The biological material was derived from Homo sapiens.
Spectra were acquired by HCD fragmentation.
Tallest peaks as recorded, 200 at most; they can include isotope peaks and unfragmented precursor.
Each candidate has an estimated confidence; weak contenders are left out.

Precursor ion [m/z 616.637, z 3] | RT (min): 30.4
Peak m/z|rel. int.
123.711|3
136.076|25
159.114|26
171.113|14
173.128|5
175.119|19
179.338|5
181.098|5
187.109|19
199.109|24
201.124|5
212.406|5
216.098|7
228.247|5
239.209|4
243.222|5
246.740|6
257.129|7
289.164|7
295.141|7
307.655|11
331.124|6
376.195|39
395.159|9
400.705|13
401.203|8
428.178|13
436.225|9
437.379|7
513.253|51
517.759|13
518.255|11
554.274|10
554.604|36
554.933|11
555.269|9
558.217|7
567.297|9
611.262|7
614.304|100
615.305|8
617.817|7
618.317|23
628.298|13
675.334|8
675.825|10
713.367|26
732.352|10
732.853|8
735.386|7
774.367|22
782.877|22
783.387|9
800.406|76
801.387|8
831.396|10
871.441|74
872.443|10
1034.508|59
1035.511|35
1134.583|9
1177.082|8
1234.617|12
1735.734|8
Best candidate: VSPTNN[Deamidated]TVYASVTHSNR (prob. 85%); VSPTN[Deamidated]NTVYASVTHSNR (prob. 15%)
These differ only in where the modification sits.
Modifications: deamidation on N6
Elemental formula: C77H122N24O29
Share of listed intensity explained: 81%
Bond coverage: 14 of 16
Source protein: SLAM family member 6 (SLAMF6, Q96DU3)
Species: Homo sapiens
Order not shown by the fragments: V1-S2, N6-T7
Interpreted peaks under the best match:
imm(Y)	136.076
a2	159.114
internal-PT-CO	171.113
internal-TV-CO	173.128
y1	175.119
internal-PT-H2O	181.098
b2	187.109
internal-PT	199.109
internal-TV	201.124
internal-TN	216.098
y4(2+)	257.129
y2	289.164
y5(2+)	307.655
internal-TNN[Deamidated]	331.124
y3	376.195
y7(2+)	400.705
y7(2+) M+1	401.203
internal-PTNN[Deamidated]	428.178
y8(2+)	436.225
y4	513.253
y9(2+)	517.759
y15(3+)	554.604
y10(2+)	567.297
y5	614.304
y5 M+1	615.305
internal-PTNN[Deamidated]TV	628.298
y12(2+)	675.334
y6	713.367
y13(2+)	732.352
y13(2+) M+1	732.853
y14-NH3(2+)	774.367
y14(2+)	782.877
y7	800.406
y15(2+)	831.396
y8	871.441
y8 M+1	872.443
y9	1034.508
y9 M+1	1035.511
b12	1234.617